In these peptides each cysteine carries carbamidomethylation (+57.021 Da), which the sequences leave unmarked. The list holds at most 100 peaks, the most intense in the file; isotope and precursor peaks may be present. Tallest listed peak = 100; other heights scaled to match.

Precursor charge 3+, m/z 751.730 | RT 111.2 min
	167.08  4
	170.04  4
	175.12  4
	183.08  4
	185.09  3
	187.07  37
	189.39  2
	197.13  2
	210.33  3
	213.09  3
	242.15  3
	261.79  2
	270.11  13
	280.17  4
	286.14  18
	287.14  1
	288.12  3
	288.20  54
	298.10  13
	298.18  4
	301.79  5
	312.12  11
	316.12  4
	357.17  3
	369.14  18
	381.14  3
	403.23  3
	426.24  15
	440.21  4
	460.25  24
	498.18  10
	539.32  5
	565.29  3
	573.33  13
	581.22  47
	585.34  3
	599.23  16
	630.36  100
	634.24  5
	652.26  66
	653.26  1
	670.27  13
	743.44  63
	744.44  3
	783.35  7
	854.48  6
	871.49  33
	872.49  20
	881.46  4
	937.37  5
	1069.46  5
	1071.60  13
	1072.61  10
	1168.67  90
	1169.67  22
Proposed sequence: QAEGETALGDLPSLQLGLGDLR, 90%
Theoretical neutral mass: 2252.1648 Da; Intensity explained: 78%; Backbone bonds with an ion: 10 of 21; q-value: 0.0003; Protein: Nucleoporin-interacting protein NIC96 (SMACR_02409, A0A8S8ZKL7); Observed mass: 2252.168 Da; Order not fixed by the main ion series: Q1-L11, S13-L14
What each peak is: 167.08 [internal PS-18], 175.12 [y1], 183.08 [b2-17], 185.09 [internal PS], 187.07 [internal EG], 242.15 [internal LQ], 270.11 [internal GET-18], 280.17 [internal LPS-18], 286.14 [internal LGD], 287.14 [internal LGD iso1], 288.12 [internal GET], 288.20 [y2], 298.10 [internal EGE-18], 298.18 [internal LPS], 312.12 [b3-17], 316.12 [internal EGE], 357.17 [internal ALGD], 369.14 [b4-17], 403.23 [y3], 426.24 [internal PSLQ], 460.25 [y4], 498.18 [b5-17], 539.32 [internal PSLQL], 573.33 [y5], 599.23 [b6-17], 630.36 [y6], 670.27 [b7-17], 743.44 [y7], 744.44 [y7 iso1], 783.35 [b8-17], 854.48 [y8-17], 871.49 [y8], 1071.60 [y10], 1072.61 [y10 iso1], 1168.67 [y11], 1169.67 [y11 iso1]

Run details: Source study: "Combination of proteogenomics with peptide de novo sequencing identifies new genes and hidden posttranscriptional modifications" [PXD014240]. organism=Sordaria macrospora. Sample conditions: strain: R19027 (wild type); genotype: wild type; genome: PRJNA391581; material: mycelium; time: 7 days; medium: BMM liquid medium; method: trypsin digestion, pH 8. enzyme=trypsin.